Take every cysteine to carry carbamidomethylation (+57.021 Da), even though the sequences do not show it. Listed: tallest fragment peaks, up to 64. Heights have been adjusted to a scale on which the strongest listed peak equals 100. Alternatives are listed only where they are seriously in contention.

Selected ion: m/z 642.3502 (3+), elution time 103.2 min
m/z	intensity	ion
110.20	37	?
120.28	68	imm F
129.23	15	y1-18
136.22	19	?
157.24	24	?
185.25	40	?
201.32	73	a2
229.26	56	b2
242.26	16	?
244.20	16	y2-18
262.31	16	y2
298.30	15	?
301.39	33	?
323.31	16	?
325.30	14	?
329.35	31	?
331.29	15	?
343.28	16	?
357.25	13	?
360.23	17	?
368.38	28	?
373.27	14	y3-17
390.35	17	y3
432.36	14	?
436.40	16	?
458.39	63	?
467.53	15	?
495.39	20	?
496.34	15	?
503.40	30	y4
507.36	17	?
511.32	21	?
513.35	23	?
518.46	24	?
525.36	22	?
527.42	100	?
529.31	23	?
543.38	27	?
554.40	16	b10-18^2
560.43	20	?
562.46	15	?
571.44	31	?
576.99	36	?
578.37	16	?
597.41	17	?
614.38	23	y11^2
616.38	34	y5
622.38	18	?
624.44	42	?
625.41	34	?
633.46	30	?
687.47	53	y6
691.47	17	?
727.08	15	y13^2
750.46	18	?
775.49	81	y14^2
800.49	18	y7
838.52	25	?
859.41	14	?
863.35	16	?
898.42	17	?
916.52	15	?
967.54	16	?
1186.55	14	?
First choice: DLFPPQIADQLALLQDK
Confidence: almost certain
Close rivals: -
Formula: C88H141N21O27
Monoisotopic mass: 1924.0306 Da
Error: -0.9 ppm
Intensity explained: 32%
Bond coverage: 10 of 16
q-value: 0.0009
Neutral mass: 1924.029 Da
Order taken from the database: D1-L2, P5-Q6, I7-Q10, D16-K17

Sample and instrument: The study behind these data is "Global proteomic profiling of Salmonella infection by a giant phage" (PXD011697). Sample conditions: organism: Salmonella enterica serovar Typhimurium; material: cells; medium: M9CA medium with glucose. Proteins were proteolysed with trypsin. Data were collected on Orbitrap Fusion Lumos. Low-resolution MS/MS; allow 0.5 m/z on fragment masses.